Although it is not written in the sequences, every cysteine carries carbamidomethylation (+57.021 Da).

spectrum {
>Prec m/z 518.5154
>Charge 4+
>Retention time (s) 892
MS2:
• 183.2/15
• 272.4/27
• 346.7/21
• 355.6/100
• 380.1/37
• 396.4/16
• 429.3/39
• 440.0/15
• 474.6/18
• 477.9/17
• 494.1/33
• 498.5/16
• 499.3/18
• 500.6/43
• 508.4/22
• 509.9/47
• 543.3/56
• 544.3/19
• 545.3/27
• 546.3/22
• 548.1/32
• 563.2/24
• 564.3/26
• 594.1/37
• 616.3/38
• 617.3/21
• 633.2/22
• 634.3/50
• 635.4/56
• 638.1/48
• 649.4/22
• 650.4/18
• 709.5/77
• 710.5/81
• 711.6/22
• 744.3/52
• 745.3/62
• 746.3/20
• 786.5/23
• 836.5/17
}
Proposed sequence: IATITTTHTPSQQGTQETR (90%)
Formula: C85H143N27O33; Theoretical neutral mass: 2070.0342 Da; Protein: Membrane-associated guanylate kinase, WW and PDZ domain-containing protein 1 (MAGI1, Q96QZ7); Taxon: Homo sapiens; Neutral mass: 2070.032 Da
Marked peaks:
m/z 634.3: y5
m/z 563.2: b11++
m/z 786.5: y14++
m/z 474.6: y8++

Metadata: Species listed for the study: Homo sapiens and Human coronavirus OC43. The study maps the subcellular location of human proteins by immuno-capture of organelles and subcellular structures from HEK293 cells carrying CRISPR-introduced endogenous tags, followed by mass spectrometry. It also profiles how protein localization changes after infection with coronavirus OC43. A centrifugation-based nuclear/organelle/cytosol fractionation complements the immunoprecipitations. Sample conditions: strain: HEK293; material: cells. The enzyme used for digestion was trypsin. The spectra come from Orbitrap Fusion Lumos, and fragmentation was by HCD. Fragments were measured at unit resolution, so match them within 0.5 m/z.